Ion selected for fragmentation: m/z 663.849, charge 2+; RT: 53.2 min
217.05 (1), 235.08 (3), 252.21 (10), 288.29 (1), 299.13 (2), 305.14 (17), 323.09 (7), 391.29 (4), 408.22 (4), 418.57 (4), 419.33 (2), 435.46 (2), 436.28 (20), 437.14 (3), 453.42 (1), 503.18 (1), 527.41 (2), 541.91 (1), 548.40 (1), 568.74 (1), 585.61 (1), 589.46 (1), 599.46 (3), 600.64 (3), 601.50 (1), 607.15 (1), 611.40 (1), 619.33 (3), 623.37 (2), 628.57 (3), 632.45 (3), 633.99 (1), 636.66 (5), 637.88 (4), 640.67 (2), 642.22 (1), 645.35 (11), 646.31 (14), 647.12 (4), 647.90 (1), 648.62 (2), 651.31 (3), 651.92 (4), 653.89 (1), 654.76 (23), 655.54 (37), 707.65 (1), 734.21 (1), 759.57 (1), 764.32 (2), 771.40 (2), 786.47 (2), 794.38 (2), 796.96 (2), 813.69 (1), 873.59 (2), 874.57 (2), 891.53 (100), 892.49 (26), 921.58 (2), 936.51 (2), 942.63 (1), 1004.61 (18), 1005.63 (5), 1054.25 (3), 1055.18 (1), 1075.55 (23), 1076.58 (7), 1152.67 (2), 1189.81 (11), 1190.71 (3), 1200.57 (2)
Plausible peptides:
1. HNALPSGSLQFR (secure)
Modifications: none
Calculated mass: 1325.6840 Da
Intensity explained: 62%
Cleavages seen: 4 of 11
Precursor neutral mass: 1325.683 Da
Order not shown by the fragments: P5-R12
Peak identities:
235.08 b2-NH3
252.21 b2
305.14 b3-H2O or y2-NH3
323.09 b3
408.22 a4
436.28 b4
437.14 b4 M+1
632.45 y5-H2O
654.76 parent-H2O^2+
891.53 y8
892.49 y8 M+1
1004.61 y9
1075.55 y10
1076.58 y10 M+1
1189.81 y11
1190.71 y11 M+1

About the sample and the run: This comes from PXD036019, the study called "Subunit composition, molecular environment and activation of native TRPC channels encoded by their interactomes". Species listed for the study: Mus musculus and Rattus norvegicus. Recorded for this sample: material: brain plasma membrane-enriched fraction; genotype: TRPC6 knockout; extract: solubilised in ComplexioLyte CL-91. Digested with trypsin. Fragments were measured at unit resolution, so match them within 0.5 m/z.